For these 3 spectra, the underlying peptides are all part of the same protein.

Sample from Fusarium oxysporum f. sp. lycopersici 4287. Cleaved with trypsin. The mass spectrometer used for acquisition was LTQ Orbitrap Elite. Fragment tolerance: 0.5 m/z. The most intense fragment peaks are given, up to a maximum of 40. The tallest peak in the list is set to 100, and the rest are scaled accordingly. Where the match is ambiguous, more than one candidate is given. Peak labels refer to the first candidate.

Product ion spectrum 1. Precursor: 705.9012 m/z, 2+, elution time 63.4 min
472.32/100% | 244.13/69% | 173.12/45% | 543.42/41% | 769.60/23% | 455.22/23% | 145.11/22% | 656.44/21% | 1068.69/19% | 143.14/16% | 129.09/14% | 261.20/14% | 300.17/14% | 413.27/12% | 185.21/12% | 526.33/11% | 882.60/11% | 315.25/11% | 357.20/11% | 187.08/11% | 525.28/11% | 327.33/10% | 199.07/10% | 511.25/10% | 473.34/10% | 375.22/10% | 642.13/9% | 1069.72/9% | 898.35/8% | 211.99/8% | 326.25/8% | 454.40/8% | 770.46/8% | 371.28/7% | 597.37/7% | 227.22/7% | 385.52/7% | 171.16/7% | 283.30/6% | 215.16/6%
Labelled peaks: 261.20 -> y2; 375.22 -> y3; 472.32 -> y4; 543.42 -> y5; 656.44 -> y6; 769.60 -> y7; 385.52 -> y7(2+); 882.60 -> y8; 1068.69 -> y10; 173.12 -> b2; 244.13 -> b3; 129.09 -> y1-H2O; 357.20 -> y3-H2O; 454.40 -> y4-H2O; 455.22 -> y4-NH3; 525.28 -> y5-H2O; 526.33 -> y5-NH3; 227.22 -> b3-NH3; 326.25 -> b4-NH3; 511.25 -> b6-H2O; 145.11 -> a2; 315.25 -> a4; 473.34 -> y4 iso1; 770.46 -> y7 iso1; 1069.72 -> y10 iso1
What it could be: {"TAAVGEILLAPNNK": 0.99}

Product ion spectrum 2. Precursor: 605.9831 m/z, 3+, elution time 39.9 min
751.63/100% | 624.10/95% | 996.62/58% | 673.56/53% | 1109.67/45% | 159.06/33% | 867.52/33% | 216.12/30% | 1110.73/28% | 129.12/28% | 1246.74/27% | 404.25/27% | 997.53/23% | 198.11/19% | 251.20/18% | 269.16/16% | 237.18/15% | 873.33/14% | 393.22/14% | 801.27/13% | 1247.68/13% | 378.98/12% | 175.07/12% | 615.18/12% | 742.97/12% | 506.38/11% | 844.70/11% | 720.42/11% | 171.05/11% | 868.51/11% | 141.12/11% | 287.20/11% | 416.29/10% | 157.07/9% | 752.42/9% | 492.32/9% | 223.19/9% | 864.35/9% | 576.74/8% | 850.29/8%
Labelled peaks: 175.07 -> y1; 404.25 -> y3; 720.42 -> y6; 867.52 -> y7; 996.62 -> y8; 1109.67 -> y9; 1246.74 -> y10; 624.10 -> y10(2+); 416.29 -> y10(3+); 673.56 -> y11(2+); 751.63 -> y13(2+); 801.27 -> y14(2+); 844.70 -> y15(2+); 873.33 -> y16(2+); 129.12 -> b2; 216.12 -> b3; 157.07 -> y1-H2O; 198.11 -> b3-H2O; 287.20 -> a4; 868.51 -> y7 iso1; 997.53 -> y8 iso1; 1110.73 -> y9 iso1; 1247.68 -> y10 iso1
What it could be: {"AGSVGVVHLEFNSDKTR": 0.99}

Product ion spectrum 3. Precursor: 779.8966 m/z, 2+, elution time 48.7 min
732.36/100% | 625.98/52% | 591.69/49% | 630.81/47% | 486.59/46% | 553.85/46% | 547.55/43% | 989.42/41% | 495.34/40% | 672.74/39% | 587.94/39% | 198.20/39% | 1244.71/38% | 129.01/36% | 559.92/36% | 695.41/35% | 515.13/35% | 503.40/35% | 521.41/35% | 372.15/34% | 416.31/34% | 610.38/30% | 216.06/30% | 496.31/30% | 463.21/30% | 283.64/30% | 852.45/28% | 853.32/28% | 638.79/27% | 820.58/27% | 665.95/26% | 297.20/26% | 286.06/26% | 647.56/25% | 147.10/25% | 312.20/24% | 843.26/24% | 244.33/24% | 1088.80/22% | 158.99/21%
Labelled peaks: 147.10 -> y1; 463.21 -> y4; 610.38 -> y5; 852.45 -> y7; 989.42 -> y8; 495.34 -> y8(2+); 1244.71 -> y11; 129.01 -> b2; 216.06 -> b3; 372.15 -> b5; 820.58 -> b9; 297.20 -> b4-H2O
What it could be: {"AGSVGVVHLEFNSDK": 0.99}

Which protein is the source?
6-phosphogluconolactonase (FOXG_10324, A0A0J9VG67).

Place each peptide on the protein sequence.
AGSVGVVHLEFNSDK (112-126), AGSVGVVHLEFNSDKTR (112-128), TAAVGEILLAPNNK (279-292).

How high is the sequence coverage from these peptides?
31 of the 395 residues, or 8%.